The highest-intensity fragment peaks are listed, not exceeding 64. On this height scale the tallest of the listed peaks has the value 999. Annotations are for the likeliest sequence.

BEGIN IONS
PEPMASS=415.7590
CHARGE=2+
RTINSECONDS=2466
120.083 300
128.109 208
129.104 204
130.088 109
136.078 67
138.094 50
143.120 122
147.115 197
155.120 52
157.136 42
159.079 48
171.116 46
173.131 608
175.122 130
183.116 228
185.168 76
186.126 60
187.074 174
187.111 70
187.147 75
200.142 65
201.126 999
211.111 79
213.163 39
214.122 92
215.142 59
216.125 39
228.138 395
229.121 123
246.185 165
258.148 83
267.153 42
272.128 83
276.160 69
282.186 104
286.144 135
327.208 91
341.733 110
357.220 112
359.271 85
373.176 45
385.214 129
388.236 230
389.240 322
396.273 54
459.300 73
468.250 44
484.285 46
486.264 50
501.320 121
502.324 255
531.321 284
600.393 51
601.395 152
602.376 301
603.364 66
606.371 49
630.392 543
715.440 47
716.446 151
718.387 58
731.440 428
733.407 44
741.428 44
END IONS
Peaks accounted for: y1 147.115; y2 246.185; y3 359.271; y5 531.321; y6 630.392; y7 731.440; b2 201.126; b4 357.220; y1-H2O 129.104; y1-NH3 130.088; b2-H2O 183.116; b3-H2O 282.186; a2 173.131; int IV-CO 185.168; int IV 213.163; int DI 229.121; int TVG 258.148; int VGD 272.128; int GDI 286.144; int TVGD 373.176; int VGDI 385.214
First choice: VTVGDIVK (secure, 99%)
PTMs: none | Monoisotopic mass: 829.4909 Da | Precursor mass error: +15.1 ppm | Cleavages seen: 7 of 7 | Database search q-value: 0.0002 | Order not shown by the fragments: none

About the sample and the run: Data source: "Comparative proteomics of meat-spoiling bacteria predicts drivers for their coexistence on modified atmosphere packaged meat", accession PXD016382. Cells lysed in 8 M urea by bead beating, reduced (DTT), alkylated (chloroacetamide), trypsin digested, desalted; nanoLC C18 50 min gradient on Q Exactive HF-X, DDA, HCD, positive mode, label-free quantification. Sample conditions: material: bacterial cells; medium: meat simulation medium; time: exponential growth phase. Proteins were digested with trypsin. Mass spectrometer: Q Exactive HF-X. Fragmentation method: HCD.